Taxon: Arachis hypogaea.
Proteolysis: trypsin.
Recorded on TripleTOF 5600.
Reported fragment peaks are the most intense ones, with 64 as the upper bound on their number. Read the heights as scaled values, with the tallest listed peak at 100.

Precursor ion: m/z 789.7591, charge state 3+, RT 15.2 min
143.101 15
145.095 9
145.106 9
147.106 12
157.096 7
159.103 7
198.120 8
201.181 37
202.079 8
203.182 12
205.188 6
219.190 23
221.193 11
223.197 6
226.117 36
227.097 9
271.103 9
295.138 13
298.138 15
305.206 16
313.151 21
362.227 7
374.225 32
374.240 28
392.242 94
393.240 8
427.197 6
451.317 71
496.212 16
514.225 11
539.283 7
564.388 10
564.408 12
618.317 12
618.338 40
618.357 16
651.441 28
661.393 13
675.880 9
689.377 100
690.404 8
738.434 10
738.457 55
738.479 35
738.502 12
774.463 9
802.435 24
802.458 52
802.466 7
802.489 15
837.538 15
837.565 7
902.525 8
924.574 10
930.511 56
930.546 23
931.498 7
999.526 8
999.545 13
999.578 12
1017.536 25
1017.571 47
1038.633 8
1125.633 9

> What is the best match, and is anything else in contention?
(+304.21)-SPEALQSPQSNSVSSLK(+304.21)
Probability: 99%

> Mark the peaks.
  226.117 internal PQ
  295.138 internal QSP-H2O
  298.138 internal PEA
  313.151 internal QSP
  392.242 b1
  451.317 y1
  514.225 internal PQSNS
  539.283 internal PEALQ
  564.408 y2
  618.338 b3
  618.357 y9-H2O++
  651.441 y3
  675.880 y10++
  689.377 b4
  738.457 y4
  774.463 a5
  802.458 b5
  837.538 y5
  902.525 a6
  924.574 y6
  930.511 b6
  931.498 y15-NH3++
  999.545 b7-H2O
  1017.536 b7
  1125.633 y8